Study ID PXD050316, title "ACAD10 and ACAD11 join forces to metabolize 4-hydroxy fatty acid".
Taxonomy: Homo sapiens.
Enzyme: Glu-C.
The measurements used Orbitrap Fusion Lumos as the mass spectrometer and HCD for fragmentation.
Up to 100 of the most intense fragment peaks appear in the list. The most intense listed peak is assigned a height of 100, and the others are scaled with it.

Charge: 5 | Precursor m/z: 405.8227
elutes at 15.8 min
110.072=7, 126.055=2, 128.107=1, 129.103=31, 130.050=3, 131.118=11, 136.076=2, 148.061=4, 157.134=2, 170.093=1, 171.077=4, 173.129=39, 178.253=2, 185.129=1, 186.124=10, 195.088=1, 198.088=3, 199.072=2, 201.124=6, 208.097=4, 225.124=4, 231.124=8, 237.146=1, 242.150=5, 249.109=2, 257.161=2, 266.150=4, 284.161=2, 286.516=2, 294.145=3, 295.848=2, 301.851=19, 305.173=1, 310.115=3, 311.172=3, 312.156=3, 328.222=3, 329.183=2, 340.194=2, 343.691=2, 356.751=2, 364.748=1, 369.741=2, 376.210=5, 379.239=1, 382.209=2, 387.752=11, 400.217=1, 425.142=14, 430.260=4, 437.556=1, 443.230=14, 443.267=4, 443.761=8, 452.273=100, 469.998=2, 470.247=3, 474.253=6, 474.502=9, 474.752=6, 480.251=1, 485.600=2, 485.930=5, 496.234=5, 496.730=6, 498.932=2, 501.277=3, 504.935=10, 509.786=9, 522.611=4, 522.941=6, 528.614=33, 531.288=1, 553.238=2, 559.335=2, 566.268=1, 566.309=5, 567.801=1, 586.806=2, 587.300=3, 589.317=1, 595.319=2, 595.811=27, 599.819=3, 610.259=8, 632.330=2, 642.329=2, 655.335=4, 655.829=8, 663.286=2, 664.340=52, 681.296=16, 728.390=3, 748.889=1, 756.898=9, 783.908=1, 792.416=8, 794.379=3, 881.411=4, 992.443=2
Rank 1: LQSLAGKHGDDLRRTKTE, 0.99
Chemical formula: C84H145N29O29
Monoisotopic mass: 2024.0763 Da
Error: +0.4 ppm
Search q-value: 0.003
Organism: Homo sapiens
Neutral mass: 2024.077 Da
Residues the ladder does not order: L1-Q2, G9-D10, L12-K16
What each peak is: 452.273: y7^2+, 664.340: y11^2+, 173.129: internal SL-28, 528.614: y14^3+, 595.811: y10^2+, 301.851: y7^3+, 425.142: internal HGDD, 443.230: y11^3+, 504.935: y13^3+, 186.124: internal GK, 509.786: y8^2+, 756.898: y13^2+, 443.761: y7-17^2+, 655.829: y11-17^2+, 792.416: y14^2+, 110.072: Imm-H, 201.124: internal SL, 242.150: b2, 566.309: y15^3+, 485.930: y12^3+, 225.124: b2-17, 148.061: y1, 655.335: y11-18^2+, 443.267: y7-18^2+, 587.300: y10-17^2+, 312.156: b3-17, 728.390: y12^2+, 311.172: b3-18, 501.277: y8-17^2+, 130.050: y1-18, 310.115: internal HGD, 329.183: b3, 249.109: y2, 257.161: internal AGK, 157.134: internal LA-28, 595.319: y16^3+, 340.194: y8^3+, 586.806: y10-18^2+, 185.129: internal LA, 195.088: internal HG, 400.217: internal QSLA, 783.908: y14-17^2+